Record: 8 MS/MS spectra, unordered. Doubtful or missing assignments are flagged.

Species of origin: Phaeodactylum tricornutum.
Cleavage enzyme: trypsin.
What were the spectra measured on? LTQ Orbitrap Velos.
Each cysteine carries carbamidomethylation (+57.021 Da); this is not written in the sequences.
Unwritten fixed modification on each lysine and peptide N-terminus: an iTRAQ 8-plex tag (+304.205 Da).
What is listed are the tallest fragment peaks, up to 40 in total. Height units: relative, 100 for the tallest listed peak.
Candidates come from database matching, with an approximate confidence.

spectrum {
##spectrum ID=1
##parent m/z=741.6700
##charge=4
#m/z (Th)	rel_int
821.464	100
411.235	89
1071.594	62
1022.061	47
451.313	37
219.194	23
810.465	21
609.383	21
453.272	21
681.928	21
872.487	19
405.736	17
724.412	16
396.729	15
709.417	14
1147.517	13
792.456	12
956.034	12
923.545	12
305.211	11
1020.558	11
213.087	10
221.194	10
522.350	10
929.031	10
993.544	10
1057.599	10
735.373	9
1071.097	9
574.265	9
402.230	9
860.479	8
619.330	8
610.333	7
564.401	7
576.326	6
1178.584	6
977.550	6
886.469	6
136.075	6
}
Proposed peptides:
- AFSVTIEDGSKLEGVPDSAK isolated at M+1: 0.99
Modified residues: only the fixed ones
From protein: oligopeptidase A (PTTT1_LOCUS2344, A0A8J9RZ95)
Location: 191-210
Observed mass: 2962.651 Da (M+1 peak)
Labelled peaks:
y_5	821.464
y_5++	411.235
b_15++	1071.594
b_14++	1022.061
y_1	451.313
b_5	810.465
y_3	609.383
b_11++	872.487
y_4	724.412
b_4	709.417
b_5-H2O	792.456
y_13++	956.034
b_6	923.545
intact tag	305.211
y_14++	1020.558
internal PD	213.087
y_2	522.350
b_12++	929.031
b_13++	993.544
y_5-H2O++	402.230
y_7	977.550

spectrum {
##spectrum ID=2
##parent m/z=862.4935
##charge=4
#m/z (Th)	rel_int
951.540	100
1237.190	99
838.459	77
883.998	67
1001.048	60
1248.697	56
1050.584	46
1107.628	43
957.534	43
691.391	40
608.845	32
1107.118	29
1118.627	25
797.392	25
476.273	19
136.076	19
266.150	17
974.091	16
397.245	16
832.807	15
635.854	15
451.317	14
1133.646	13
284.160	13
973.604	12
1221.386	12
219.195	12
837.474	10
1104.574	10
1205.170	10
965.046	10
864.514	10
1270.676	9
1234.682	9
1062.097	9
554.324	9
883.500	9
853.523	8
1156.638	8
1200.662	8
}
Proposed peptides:
- GDTIFIPSVLVSFYGAALDEKTP(ox)LLR: 0.30
Observed mass: 3445.945 Da
Labelled peaks:
b_6	951.540
b_5	838.459
y_13++	883.998
y_15++	1001.048
y_20++	1248.697
y_16++	1050.584
y_17++ 13C	1107.628
y_14++	957.534
b_4	691.391
y_17++	1107.118
imm(Y)	136.076
internal PSV-H2O	266.150
internal IPSV	397.245
y_20+++	832.807
internal PSV	284.160
b_9	1234.682

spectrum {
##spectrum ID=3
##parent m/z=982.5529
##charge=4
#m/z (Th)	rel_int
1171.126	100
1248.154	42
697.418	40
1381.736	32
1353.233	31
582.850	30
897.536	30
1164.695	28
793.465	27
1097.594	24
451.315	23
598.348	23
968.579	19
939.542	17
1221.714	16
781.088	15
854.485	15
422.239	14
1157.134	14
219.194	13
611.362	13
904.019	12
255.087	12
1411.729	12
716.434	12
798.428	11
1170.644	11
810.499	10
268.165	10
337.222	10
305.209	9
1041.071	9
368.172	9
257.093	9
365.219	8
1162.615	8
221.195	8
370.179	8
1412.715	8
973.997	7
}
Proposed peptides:
- LETEAQDALKVASDNFPGPLGPVASLVM(ox)K isolated at M+1: 0.99
Modified residues: oxidation on M28
From protein: Acyl-coenzyme A dehydrogenase (PHATRDRAFT_11014, B7FTR6)
Location: 603-631
Observed mass: 3926.182 Da (M+1 peak)
Labelled peaks:
b_16++	1171.126
b_18++	1248.154
y_3	697.418
b_21++	1381.736
b_20++	1353.233
y_8++	582.850
y_5	897.536
y_8	1164.695
y_13++	793.465
b_15++	1097.594
y_1	451.315
y_2	598.348
y_6	968.579
b_12++	939.542
y_9	1221.714
b_10++	854.485
internal PGPLG	422.239
y_9++	611.362
b_11++	904.019
y_11++	716.434
y_4	810.499
internal GPL	268.165
intact tag	305.209
internal PGPL	365.219
b_16-NH3++	1162.615

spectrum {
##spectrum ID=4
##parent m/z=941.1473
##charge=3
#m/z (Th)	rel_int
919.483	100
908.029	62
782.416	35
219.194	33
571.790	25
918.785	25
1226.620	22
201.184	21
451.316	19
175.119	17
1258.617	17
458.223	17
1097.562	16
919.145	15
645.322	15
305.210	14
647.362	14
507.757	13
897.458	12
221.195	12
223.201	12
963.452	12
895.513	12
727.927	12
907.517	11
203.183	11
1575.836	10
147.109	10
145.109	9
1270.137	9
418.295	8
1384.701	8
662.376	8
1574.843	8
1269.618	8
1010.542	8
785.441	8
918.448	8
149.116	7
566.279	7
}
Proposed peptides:
- AESEHGVQFFTSVSDLPPVQEGR isolated at M+1: 0.90
Modified residues: only the fixed ones
From protein: Gfo/Idh/MocA-like oxidoreductase N-terminal domain-containing protein (PHATRDRAFT_44510, B7FUC9)
Location: 143-165
Observed mass: 2820.420 Da (M+1 peak)
Labelled peaks:
y_7	782.416
b_8++	571.790
y_1	175.119
b_6++	458.223
y_10	1097.562
b_9++	645.322
intact tag	305.210
b_7++	507.757
b_15++	963.452
y_8	895.513
y_13	1384.701
y_9	1010.542

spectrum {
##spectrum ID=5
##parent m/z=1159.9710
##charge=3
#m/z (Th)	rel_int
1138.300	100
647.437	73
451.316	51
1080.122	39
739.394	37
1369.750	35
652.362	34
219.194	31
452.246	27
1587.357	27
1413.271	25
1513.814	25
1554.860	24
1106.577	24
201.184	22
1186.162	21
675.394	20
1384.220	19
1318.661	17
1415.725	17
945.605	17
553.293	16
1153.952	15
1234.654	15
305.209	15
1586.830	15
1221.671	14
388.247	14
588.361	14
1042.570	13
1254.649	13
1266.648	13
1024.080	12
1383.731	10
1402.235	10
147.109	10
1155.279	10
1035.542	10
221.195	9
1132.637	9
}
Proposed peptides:
- M(ox)TVSPQAAPDLPETIRIEFDQGLPVK isolated at M+1: 0.90
Modified residues: oxidation on M1
From protein: Argininosuccinate synthase (PTTT1_LOCUS7083, A0A8J9SPG7)
Location: 211-236
Observed mass: 3476.891 Da (M+1 peak)
Labelled peaks:
precursor-CH4SO+++	1138.300
y_3	647.437
y_1	451.316
y_16++	1080.122
b_4	739.394
y_22++	1369.750
b_3	652.362
b_1	452.246
y_23++	1413.271
b_8	1106.577
y_18++	1186.162
b_4-CH4SO	675.394
b_10	1318.661
b_23++	1415.725
y_6	945.605
b_2	553.293
precursor-NH3+++	1153.952
intact tag	305.209
y_19++	1221.671
b_3-CH4SO	588.361
b_20++	1266.648
b_7	1035.542

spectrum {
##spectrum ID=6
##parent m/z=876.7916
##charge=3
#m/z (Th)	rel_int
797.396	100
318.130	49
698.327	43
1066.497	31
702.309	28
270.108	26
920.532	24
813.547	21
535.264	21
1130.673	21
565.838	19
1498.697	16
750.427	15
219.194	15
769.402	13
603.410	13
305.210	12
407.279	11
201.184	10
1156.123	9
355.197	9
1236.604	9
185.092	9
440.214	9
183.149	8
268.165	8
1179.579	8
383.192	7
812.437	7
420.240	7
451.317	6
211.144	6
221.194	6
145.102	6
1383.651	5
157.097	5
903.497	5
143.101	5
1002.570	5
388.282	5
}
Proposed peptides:
- DDYVPGDLGFDPLGLKPSD: 0.70
- DDYVPGDIGFDPLGLKPSD: 0.30
Observed mass: 2627.353 Da
Labelled peaks (best match):
b_4	797.396
y_3	318.130
b_3	698.327
b_7	1066.497
internal PGD	270.108
y_6	920.532
internal PLGLK	813.547
b_2	535.264
y_8	1130.673
y_8++	565.838
b_11	1498.697
y_4	750.427
a_4	769.402
internal GLK	603.410
intact tag	305.210
b_16++	1156.123
b_9	1236.604
internal PS	185.092
internal PGDLG	440.214
internal PL-CO	183.149
internal PLG	268.165
b_8	1179.579
internal PGDL	383.192
b_1	420.240
internal PL	211.144
internal PS-CO	157.097

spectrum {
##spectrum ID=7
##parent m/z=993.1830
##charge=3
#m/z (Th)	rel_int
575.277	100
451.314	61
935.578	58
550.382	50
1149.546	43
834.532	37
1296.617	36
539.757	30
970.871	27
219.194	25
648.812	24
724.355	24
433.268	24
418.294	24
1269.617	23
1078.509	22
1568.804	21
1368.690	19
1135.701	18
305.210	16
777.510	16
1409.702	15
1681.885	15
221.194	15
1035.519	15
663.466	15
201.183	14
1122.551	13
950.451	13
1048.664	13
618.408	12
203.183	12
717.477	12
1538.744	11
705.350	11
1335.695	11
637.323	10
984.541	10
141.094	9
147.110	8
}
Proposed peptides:
- QGM(ox)SPEQAFLESSESITGNIVK isolated at M+1: 0.99
Modified residues: oxidation on M3
Observed mass: 2976.527 Da (M+1 peak)
Labelled peaks:
y_1	451.314
y_6	935.578
y_2	550.382
b_8	1149.546
y_5	834.532
b_9	1296.617
b_4	724.355
b_1	433.268
b_7	1078.509
y_8	1135.701
intact tag	305.210
y_4	777.510
b_10	1409.702
y_3	663.466
b_6	950.451
y_7	1048.664
b_11	1538.744
b_3	637.323

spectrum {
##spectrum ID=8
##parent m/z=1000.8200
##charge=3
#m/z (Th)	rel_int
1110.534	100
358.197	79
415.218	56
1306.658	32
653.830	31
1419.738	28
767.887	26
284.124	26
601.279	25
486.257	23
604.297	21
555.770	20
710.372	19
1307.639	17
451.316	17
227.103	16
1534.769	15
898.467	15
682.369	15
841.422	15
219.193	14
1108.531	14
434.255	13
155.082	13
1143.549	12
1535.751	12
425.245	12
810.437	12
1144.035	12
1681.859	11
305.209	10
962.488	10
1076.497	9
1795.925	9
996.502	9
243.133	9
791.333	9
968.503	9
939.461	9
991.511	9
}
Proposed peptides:
- ETFGAEGNPVIDFLESM(ox)GALN(deam)AGPEL isolated at M+1: 0.90
Modified residues: oxidation on M17 and deamidation on N21
From protein: Uncharacterized protein (PTTT1_LOCUS36198, A0A8J9X691)
Location: 274-299
Observed mass: 2999.438 Da (M+1 peak)
Labelled peaks:
b_8	1110.534
y_3	358.197
y_4	415.218
b_10	1306.658
b_11	1419.738
internal GPE	284.124
y_6	601.279
y_5	486.257
internal PE	227.103
b_12	1534.769
b_3	682.369
b_1	434.255
internal GP	155.082
b_5	810.437
b_13	1681.859
y_11	1076.497
b_7	996.502
y_2-H2O	243.133
a_7	968.503
b_6	939.461